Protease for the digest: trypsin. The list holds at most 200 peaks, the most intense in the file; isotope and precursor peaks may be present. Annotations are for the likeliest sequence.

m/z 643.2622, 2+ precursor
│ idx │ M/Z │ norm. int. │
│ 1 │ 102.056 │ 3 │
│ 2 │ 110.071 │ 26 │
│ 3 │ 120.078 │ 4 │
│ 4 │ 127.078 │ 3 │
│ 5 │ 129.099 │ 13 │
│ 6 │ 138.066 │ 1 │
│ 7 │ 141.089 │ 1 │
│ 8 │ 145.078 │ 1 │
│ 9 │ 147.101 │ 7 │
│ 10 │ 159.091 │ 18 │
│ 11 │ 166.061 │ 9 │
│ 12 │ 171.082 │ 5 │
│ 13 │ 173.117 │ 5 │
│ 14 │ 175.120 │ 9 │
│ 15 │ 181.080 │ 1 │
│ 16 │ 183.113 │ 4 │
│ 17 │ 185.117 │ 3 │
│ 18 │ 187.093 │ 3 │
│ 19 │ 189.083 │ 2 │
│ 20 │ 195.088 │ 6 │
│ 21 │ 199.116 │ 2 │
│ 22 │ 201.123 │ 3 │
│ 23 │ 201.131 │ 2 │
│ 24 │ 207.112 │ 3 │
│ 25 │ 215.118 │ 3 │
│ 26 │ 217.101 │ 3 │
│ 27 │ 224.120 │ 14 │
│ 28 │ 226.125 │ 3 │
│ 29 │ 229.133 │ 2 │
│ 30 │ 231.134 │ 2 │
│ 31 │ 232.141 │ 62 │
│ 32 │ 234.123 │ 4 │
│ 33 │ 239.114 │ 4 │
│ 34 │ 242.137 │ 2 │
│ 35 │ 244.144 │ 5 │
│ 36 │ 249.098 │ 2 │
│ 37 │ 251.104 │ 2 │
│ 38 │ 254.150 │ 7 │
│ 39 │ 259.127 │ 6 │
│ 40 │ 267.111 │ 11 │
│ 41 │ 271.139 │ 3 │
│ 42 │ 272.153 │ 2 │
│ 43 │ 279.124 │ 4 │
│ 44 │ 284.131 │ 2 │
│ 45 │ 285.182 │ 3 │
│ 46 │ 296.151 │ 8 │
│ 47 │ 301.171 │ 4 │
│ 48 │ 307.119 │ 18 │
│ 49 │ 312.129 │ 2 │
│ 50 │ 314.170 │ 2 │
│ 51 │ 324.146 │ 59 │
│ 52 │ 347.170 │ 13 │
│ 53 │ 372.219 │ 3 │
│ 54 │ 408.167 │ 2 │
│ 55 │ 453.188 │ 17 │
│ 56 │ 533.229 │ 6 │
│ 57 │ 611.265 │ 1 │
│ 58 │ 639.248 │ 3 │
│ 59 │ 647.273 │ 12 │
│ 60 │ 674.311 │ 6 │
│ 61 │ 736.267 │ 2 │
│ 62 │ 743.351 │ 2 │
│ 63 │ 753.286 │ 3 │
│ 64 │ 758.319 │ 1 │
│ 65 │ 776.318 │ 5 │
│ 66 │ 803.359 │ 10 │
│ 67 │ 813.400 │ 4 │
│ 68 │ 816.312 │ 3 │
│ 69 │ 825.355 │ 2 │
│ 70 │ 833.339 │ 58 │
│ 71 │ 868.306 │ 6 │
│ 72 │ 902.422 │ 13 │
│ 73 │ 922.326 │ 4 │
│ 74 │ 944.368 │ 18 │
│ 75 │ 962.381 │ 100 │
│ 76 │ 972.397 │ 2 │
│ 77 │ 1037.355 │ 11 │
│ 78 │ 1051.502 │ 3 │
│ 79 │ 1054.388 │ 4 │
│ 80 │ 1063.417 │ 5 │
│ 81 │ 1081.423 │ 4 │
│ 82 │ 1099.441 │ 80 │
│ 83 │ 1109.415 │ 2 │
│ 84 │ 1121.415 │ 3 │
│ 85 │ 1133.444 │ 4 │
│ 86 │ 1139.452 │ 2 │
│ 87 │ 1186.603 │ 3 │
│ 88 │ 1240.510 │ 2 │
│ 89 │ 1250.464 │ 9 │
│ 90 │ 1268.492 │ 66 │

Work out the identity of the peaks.
175.120 y1, 232.141 y2, 347.170 y3, 533.229 y5, 647.273 y6, 776.318 y7, 833.339 y8, 962.381 y9, 1099.441 y10, 324.146 b2, 453.188 b3, 639.248 b5, 1054.388 b9, 816.312 y8-NH3, 408.167 y8-H2O 2+, 944.368 y9-H2O, 1081.423 y10-H2O, 736.267 b6-NH3, 922.326 b8-NH3, 1037.355 b9-NH3, 296.151 a2, 239.114 int HE-CO, 249.098 int HE-H2O, 267.111 int HE, 102.056 imm. E, 110.071 imm. H, 159.091 imm. W

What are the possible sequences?
WHEGENGEDGR (prob. 0.99)

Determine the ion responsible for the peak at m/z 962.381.
Identity of m/z 962.381: y9 - the last 9 residues (EGENGEDGR), charge 1+.